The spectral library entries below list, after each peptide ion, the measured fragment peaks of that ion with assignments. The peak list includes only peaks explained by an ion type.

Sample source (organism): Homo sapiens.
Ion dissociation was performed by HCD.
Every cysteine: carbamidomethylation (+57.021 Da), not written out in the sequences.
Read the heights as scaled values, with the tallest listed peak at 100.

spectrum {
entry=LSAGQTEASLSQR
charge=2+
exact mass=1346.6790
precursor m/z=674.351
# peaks
- (129.07 | 7) internal AG
- (159.08 | 7) internal SA
- (173.13 | 10) a2
- (175.12 | 9) y1
- (183.11 | 19) b2-H2O
- (186.09 | 26) internal GQ
- (201.12 | 14) b2
- (254.15 | 18) b3-H2O
- (257.13 | 9) internal AGQ
- (303.18 | 9) y2
- (344.16 | 11) internal SAGQ
- (390.21 | 26) y3
- (501.26 | 11) y9-H2O++
- (503.30 | 14) y4
- (529.77 | 8) y10-H2O++
- (565.28 | 13) y11-H2O++
- (590.33 | 40) y5
- (661.37 | 60) y6
- (665.34 | 8) p-H2O++
- (790.41 | 56) y7
- (873.45 | 7) y8-H2O
- (891.46 | 100) y8
- (1019.52 | 19) y9
- (1076.54 | 51) y10
- (1147.58 | 22) y11
- (1234.60 | 8) y12
}
Confidence: firm

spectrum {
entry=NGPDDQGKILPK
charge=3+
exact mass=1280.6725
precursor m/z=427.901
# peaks
- (129.10 | 27) y1-H2O
- (130.09 | 6) y1-NH3
- (144.08 | 17) a2
- (147.11 | 14) y1
- (172.07 | 14) b2
- (213.09 | 9) internal PD
- (226.16 | 20) y2-H2O
- (244.17 | 100) y2
- (328.12 | 7) internal PDD
- (357.25 | 18) y3
- (370.88 | 60) y10+++
- (383.75 | 21) y7-NH3++
- (392.26 | 10) y7++
- (421.90 | 6) p-H2O+++
- (449.77 | 27) y8++
- (470.34 | 13) y4
- (498.28 | 8) y9-H2O++
- (498.78 | 13) y9-NH3++
- (507.29 | 88) y9++
- (546.81 | 7) y10-H2O++
- (555.81 | 44) y10++
- (584.33 | 24) y11++
- (641.29 | 6) internal PDDQGK
- (783.52 | 7) y7
- (898.54 | 7) y8
}
Confidence: firm

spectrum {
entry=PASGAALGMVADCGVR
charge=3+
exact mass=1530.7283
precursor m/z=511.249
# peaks
- (104.05 | 55) imm(M)
- (141.10 | 7) a2
- (169.10 | 9) b2
- (175.12 | 33) y1
- (189.07 | 7) internal GM
- (256.13 | 9) b3
- (287.13 | 7) internal ASGA
- (313.15 | 7) b4
- (331.21 | 11) y3
- (384.19 | 16) b5
- (427.23 | 8) a6
- (437.21 | 8) b6-H2O
- (455.22 | 38) b6
- (474.21 | 7) y4-NH3
- (491.24 | 65) y4
- (568.31 | 6) b7
- (597.34 | 8) a8
- (606.26 | 44) y5
- (607.31 | 10) b8-H2O
- (625.33 | 32) b8
- (677.30 | 100) y6
- (756.37 | 9) b9
- (776.37 | 42) y7
- (907.41 | 7) y8
- (964.43 | 12) y9
}
Confidence: firm

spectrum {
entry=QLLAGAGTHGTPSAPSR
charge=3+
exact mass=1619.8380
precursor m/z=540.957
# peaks
- (110.07 | 34) imm(H)
- (175.12 | 22) y1
- (214.16 | 43) a2
- (224.14 | 23) b2-H2O
- (242.15 | 20) b2
- (338.21 | 30) b3-NH3
- (359.21 | 25) y3
- (444.74 | 14) b10-H2O++
- (455.23 | 29) y9++
- (495.27 | 15) b11-H2O++
- (534.95 | 38) p-H2O+++
- (589.29 | 16) y13-H2O++
- (598.30 | 77) y13++
- (614.33 | 100) y6
- (624.81 | 16) y14-H2O++
- (633.82 | 93) y14++
- (681.35 | 14) y15-H2O++
- (690.36 | 70) y15++
- (715.38 | 15) y7
- (772.40 | 70) y8
- (909.46 | 20) y9
}
Confidence: firm